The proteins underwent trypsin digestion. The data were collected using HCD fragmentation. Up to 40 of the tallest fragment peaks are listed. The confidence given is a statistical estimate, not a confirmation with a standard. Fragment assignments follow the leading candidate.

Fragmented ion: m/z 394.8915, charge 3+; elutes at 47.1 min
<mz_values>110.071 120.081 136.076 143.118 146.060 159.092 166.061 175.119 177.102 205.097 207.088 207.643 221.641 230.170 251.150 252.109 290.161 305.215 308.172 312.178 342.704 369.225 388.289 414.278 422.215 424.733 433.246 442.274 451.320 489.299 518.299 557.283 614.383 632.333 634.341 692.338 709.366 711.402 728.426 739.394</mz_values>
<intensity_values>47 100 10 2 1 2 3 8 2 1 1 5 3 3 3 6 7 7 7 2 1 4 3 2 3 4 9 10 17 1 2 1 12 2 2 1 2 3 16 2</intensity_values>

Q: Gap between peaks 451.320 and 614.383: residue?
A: The peaks are 163.063 apart, matching tyrosine (Y) with residue mass 163.063.

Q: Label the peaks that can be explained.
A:
- 110.071: imm. H
- 120.081: imm. F
- 136.076: imm. Y
- 177.102: a2
- 205.097: b2
- 251.150: int IH
- 252.109: int HN
- 305.215: intact tag
- 308.172: int GIH
- 422.215: int GIHN
- 424.733: y4-NH3^2
- 433.246: y4^2
- 451.320: y1
- 518.299: y6^2
- 614.383: y2
- 711.402: y3-NH3
- 728.426: y3

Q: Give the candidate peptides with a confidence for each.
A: FGIHNYK[TMTpro]
ID confidence: 99%

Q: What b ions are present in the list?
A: b2.

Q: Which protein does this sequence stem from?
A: Protein kinase C epsilon type (Prkce, P16054, Mus musculus), residues 245 to 251.

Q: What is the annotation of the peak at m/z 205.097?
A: The identity of the m/z 205.097 peak is b2: the first 2 residues (FG), charge 1+.

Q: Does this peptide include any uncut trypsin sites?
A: Missed cleavages: none.